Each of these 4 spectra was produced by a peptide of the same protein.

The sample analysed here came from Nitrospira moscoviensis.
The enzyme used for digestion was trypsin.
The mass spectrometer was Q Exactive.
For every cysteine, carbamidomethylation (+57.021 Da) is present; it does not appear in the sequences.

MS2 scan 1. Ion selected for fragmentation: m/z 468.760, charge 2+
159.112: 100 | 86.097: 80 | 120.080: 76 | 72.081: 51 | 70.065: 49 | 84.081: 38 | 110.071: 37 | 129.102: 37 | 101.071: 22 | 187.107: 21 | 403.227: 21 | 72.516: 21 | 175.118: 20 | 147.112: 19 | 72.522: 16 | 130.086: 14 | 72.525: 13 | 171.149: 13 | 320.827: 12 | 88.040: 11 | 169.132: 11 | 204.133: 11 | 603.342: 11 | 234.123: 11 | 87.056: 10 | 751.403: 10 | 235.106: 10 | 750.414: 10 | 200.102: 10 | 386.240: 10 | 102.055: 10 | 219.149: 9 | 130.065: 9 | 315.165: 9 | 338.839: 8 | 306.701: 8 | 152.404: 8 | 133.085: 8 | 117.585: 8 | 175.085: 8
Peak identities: 147.112 -> y1; 204.133 -> y2; 403.227 -> y4; 603.342 -> y6; 750.414 -> y7; 187.107 -> b2; 129.102 -> y1-H2O; 130.086 -> y1-NH3; 315.165 -> y3-NH3; 159.112 -> a2; 200.102 -> internal AQ; 235.106 -> internal FS; 72.081 -> immonium V; 84.081 -> immonium K-NH3; 86.097 -> immonium L/I; 101.071 -> immonium Q; 120.080 -> immonium F
Candidates:
- SVFSIAQGK, 0.99

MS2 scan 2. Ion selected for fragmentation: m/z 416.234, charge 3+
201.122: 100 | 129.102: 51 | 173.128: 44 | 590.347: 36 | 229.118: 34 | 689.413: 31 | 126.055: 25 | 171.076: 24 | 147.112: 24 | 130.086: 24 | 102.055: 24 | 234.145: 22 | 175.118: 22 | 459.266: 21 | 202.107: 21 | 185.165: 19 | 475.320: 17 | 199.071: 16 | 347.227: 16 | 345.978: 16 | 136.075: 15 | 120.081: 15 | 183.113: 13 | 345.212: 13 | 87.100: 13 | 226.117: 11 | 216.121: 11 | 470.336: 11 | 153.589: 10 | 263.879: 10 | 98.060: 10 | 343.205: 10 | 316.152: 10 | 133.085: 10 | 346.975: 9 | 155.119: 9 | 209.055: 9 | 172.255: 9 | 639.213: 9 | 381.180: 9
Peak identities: 147.112 -> y1; 234.145 -> y2; 347.227 -> y3; 475.320 -> y4; 590.347 -> y5; 689.413 -> y6; 345.212 -> y6^2+; 459.266 -> y8^2+; 129.102 -> y1-H2O; 130.086 -> y1-NH3; 199.071 -> b2-H2O; 102.055 -> a1
Candidates:
- ESLDLVDKLSK, 0.99

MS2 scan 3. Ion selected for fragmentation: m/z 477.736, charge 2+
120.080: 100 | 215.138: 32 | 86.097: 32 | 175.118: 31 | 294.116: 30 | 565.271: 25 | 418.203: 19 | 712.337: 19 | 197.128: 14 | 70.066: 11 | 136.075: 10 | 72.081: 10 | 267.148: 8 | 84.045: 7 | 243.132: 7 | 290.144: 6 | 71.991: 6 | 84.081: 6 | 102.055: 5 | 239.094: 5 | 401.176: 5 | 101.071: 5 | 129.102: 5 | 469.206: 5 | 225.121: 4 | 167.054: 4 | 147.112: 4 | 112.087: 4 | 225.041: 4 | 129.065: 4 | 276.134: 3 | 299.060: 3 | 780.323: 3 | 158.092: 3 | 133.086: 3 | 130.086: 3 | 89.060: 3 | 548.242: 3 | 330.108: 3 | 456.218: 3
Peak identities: 175.118 -> y1; 290.144 -> y2; 418.203 -> y3; 565.271 -> y4; 712.337 -> y5; 243.132 -> b2; 158.092 -> y1-NH3; 401.176 -> y3-NH3; 548.242 -> y4-NH3; 225.121 -> b2-H2O; 102.055 -> a1; 215.138 -> a2; 276.134 -> internal FQ; 84.045 -> immonium E-H2O; 86.097 -> immonium L/I; 101.071 -> immonium Q; 112.087 -> immonium R-NH3; 120.080 -> immonium F
Candidates:
- ELFFQDR, 0.99

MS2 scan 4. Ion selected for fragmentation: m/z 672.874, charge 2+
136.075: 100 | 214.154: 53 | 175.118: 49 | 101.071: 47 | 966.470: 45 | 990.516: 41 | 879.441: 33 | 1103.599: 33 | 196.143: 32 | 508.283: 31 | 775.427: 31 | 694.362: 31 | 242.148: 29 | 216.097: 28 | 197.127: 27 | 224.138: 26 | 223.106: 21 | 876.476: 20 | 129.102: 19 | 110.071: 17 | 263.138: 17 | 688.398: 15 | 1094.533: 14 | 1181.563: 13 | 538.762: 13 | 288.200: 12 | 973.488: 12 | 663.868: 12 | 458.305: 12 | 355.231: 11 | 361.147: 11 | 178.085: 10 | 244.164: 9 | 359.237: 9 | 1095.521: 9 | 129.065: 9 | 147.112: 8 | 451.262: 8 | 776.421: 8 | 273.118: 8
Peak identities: 175.118 -> y1; 359.237 -> y3; 458.305 -> y4; 688.398 -> y6; 775.427 -> y7; 876.476 -> y8; 990.516 -> y9; 1103.599 -> y10; 242.148 -> b2; 355.231 -> b3; 973.488 -> y9-NH3; 224.138 -> b2-H2O; 451.262 -> b4-H2O; 101.071 -> a1; 214.154 -> a2; 663.868 -> prec-H2O^2+; 216.097 -> internal NT
Candidates:
- QLINTSTEVLAR, 0.99

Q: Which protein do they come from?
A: Replicative DNA helicase (dnaC, A0A0K2GGT0).

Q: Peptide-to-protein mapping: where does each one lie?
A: QLINTSTEVLAR (138-149), SVFSIAQGK (167-175), ESLDLVDKLSK (189-199), ELFFQDR (448-454).

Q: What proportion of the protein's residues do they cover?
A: 39 of 466 residues covered (8%).